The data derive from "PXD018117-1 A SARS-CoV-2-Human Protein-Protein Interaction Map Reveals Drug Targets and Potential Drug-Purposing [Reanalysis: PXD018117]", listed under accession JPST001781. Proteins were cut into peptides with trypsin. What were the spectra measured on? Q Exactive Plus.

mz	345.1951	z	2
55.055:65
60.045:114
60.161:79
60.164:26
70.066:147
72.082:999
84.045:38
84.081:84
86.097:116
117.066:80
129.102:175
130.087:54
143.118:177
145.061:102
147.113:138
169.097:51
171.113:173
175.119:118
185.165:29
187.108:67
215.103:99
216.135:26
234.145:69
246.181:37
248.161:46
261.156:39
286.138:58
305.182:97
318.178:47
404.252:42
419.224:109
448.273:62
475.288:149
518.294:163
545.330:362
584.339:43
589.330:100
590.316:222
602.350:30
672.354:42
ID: VDAVASK
How sure: very strong
Modified residues: none
Chemical formula: C29H52N8O11
Precursor error: +0.1 ppm
Backbone bonds with an ion: 6 of 6
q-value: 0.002
Measured neutral mass: 688.376 Da
Fragment assignments:
- 60.045: immonium S
- 72.082: immonium V
- 84.081: immonium K-NH3
- 129.102: y1-H2O
- 130.087: y1-NH3
- 143.118: internal AV-CO
- 147.113: y1
- 171.113: internal AV
- 187.108: a2
- 215.103: b2
- 216.135: y2-H2O
- 234.145: y2
- 286.138: b3
- 305.182: y3
- 404.252: y4
- 475.288: y5
- 590.316: y6